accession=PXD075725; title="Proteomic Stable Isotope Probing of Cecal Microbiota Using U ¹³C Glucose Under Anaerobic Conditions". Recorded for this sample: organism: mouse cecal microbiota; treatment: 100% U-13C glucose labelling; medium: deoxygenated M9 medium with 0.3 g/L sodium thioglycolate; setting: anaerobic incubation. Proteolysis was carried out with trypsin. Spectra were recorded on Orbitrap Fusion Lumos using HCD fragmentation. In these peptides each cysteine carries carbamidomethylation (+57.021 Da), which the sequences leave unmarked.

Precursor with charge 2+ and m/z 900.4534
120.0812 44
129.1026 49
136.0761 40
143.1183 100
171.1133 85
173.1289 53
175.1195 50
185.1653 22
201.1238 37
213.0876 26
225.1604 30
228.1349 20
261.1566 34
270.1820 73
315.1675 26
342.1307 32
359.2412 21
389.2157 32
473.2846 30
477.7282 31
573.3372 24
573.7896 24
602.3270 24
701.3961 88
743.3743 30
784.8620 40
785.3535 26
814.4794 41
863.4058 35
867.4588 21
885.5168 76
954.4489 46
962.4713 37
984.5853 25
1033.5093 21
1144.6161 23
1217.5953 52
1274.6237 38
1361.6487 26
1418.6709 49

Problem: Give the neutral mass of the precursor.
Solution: 1798.892 Da [(m/z − 1.00728) × 2].

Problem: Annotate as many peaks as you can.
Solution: 261.1566 = y3+ +GGK | 389.2157 = y4+ +Q | 573.3372 = y6+ +AI | 701.3961 = y8+ +GA | 814.4794 = y9+ +I | 885.5168 = y10+ +A | 984.5853 = y11+ +V | 1144.6161 = y12+ +C | 743.3743 = y15++ +PDE | 201.1238 = b2+ +SL | 315.1675 = b3+ +N | 129.1026 = y1-H2O+ | 173.1289 = a2+ | 342.1307 = PDE internal

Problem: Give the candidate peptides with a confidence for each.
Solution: SLNPDECVAIGAAIQGGK
Assignment confidence: high, 99%

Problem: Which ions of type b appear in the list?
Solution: b2 and b3.

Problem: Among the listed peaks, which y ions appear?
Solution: y3, y4, y6, y8, y9, y10, y11, y12 and y15.

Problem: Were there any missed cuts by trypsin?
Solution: Zero missed sites.